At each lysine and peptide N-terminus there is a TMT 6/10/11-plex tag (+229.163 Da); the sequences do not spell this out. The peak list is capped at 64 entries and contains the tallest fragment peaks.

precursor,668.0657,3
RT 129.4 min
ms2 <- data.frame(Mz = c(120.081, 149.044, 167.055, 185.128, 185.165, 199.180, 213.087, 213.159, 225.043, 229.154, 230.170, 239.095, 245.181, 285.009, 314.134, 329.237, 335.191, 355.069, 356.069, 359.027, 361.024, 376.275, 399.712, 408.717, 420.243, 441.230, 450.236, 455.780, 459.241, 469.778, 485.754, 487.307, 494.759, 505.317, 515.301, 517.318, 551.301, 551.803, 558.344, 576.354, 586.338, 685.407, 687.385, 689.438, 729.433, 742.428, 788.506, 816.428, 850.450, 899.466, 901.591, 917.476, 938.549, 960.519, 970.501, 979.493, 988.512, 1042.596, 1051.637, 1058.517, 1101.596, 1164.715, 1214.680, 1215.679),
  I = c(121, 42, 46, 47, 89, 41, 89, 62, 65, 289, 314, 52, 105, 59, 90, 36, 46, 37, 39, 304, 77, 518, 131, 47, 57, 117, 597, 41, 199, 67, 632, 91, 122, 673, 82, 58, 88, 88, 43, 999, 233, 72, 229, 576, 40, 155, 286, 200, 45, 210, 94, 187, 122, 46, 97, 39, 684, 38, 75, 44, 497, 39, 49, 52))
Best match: VGEATETALIVLAEK, probability 99%
Modified residues: only the fixed ones
Monoisotopic mass: 2001.1764 Da
Error: -0.5 ppm
Bonds covered: 13 of 14
Measured neutral mass: 2001.175 Da
Identified fragments:
y1: 376.28
y2: 505.32
y3: 576.35
y4: 689.44
y5: 788.51
y6: 901.59
b1: 329.24
b3: 515.30
b4: 586.34
b5: 687.39
b6: 816.43
b7: 917.48
b8: 988.51
b9: 1101.60
b10: 1214.68
y3-H2O: 558.34
b7-H2O: 899.47
b8-H2O: 970.50
a3: 487.31
a8: 960.52
AL internal: 185.13
IV-CO internal: 185.17
IV internal: 213.16
tag ion: 230.17
b10+i: 1215.68

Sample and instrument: The biological source of the sample is Drosophila melanogaster. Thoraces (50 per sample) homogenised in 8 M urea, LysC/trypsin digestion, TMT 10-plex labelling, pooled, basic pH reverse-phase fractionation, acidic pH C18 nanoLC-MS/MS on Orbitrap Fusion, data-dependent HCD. Sample conditions: run type: fraction series; strain: w1118; material: thorax (skeletal muscle), male; mixed conditions: age 1 week and 8 weeks; fraction: 1. Enzyme used for proteolysis: trypsin. Mass spectrometer: Orbitrap Fusion. Fragmentation method: HCD.